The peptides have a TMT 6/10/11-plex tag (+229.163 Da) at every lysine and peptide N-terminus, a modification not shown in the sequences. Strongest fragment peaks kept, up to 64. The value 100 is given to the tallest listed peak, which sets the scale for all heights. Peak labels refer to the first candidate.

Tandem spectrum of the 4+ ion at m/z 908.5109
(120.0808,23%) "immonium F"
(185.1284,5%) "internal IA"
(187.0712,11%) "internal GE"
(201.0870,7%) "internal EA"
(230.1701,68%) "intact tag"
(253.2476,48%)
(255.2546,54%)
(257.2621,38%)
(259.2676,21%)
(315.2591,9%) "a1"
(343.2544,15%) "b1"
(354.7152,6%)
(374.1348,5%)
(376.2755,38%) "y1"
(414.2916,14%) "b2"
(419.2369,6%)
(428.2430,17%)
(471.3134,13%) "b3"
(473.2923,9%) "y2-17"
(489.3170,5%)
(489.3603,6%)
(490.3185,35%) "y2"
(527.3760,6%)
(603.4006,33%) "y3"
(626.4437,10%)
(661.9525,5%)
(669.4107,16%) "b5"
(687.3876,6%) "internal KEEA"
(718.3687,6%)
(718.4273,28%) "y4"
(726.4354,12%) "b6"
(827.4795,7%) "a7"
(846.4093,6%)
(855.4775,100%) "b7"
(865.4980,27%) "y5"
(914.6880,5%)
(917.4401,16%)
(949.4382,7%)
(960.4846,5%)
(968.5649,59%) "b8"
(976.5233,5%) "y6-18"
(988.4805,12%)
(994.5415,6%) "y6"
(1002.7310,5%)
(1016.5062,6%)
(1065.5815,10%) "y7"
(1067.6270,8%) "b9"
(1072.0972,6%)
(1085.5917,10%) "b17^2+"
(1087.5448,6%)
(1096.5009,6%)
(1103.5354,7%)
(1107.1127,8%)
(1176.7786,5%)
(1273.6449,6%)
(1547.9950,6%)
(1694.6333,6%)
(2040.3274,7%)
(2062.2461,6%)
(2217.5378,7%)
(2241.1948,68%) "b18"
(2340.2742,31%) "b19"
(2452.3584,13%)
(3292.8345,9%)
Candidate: IAGPTGEIVSVADDKEEAVLIAEFDLNK [99%]
Intensity explained: 63% | Bonds covered: 18 of 27 | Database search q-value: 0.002 | Organism: Pisum sativum

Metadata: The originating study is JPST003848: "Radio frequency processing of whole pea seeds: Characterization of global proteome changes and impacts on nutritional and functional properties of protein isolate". Derived from Lathyrus oleraceus subsp. oleraceus. Proteins were digested with trypsin. The instrument in this experiment was Q Exactive.